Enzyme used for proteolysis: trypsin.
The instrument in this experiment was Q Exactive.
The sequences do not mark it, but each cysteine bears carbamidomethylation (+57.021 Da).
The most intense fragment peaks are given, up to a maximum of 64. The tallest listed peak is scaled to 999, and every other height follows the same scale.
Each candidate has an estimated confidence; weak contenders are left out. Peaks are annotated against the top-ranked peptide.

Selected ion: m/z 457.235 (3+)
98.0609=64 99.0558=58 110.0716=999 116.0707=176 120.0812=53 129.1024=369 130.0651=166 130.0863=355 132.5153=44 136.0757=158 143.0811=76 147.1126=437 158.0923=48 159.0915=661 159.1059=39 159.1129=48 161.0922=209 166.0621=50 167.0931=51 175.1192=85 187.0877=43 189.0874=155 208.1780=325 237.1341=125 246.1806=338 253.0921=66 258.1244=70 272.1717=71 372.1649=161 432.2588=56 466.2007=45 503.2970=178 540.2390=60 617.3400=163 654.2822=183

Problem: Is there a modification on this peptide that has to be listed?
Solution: Nope.

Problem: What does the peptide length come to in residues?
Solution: It contains 12 residues.

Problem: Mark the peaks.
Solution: y1 = 147.1126; y2 = 246.1806; y3 = 432.2588; y4 = 503.2970; y5 = 617.3400; b2 = 189.0874; b5 = 540.2390; b6 = 654.2822; y1-H2O = 129.1024; y1-NH3 = 130.0863; a2 = 161.0922; int VH = 237.1341; int HD = 253.0921; int AW = 258.1244; int NAW = 372.1649; int VHDN = 466.2007; imm. H = 110.0716; imm. W = 159.0915

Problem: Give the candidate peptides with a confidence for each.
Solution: TSVHDNVNAWVK
Confidence in the match: firm

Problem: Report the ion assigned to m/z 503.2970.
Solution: m/z 503.2970, ion y4, the last 4 residues (AWVK), charge 1+.

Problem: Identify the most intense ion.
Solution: At m/z 110.0716 the ion is imm. H, which denotes the immonium ion of histidine.